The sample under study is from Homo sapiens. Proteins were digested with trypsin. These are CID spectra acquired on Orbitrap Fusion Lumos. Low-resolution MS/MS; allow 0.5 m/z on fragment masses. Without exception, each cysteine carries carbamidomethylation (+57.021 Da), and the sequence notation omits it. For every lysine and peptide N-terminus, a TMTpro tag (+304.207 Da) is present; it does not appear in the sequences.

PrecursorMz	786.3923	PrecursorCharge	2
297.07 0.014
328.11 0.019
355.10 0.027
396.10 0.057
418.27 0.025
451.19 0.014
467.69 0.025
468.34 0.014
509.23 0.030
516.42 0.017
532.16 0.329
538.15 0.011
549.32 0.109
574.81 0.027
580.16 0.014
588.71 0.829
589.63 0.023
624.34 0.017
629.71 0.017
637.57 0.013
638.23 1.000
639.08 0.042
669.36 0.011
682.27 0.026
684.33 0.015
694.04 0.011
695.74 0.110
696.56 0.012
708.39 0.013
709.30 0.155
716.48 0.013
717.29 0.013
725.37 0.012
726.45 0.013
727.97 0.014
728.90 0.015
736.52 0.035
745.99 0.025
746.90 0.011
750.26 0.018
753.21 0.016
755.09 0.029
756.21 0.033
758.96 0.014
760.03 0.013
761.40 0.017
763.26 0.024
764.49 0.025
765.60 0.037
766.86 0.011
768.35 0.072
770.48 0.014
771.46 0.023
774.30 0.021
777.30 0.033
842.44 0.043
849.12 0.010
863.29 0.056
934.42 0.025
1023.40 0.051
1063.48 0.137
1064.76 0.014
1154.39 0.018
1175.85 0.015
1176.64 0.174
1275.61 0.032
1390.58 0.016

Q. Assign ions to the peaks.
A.
y2	297.07
y3	396.10
y4	509.23
y5	638.23
y7	863.29
y8	1023.40
b1	418.27
b2	549.32
b3	709.30
b5	934.42
b6	1063.48
b7	1176.64
b8	1275.61
p-H2O(2+)	777.30
y5 isotope	639.08

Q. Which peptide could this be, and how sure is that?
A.
#1 LMCPQEIVDY 0.99

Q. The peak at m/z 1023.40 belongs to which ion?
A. The peak at m/z 1023.40 is assigned to y8, which represents the last 8 residues (CPQEIVDY), charge 1+.

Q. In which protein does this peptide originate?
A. Acyl carrier protein, mitochondrial (NDUFAB1, O14561), residues 138 to 147.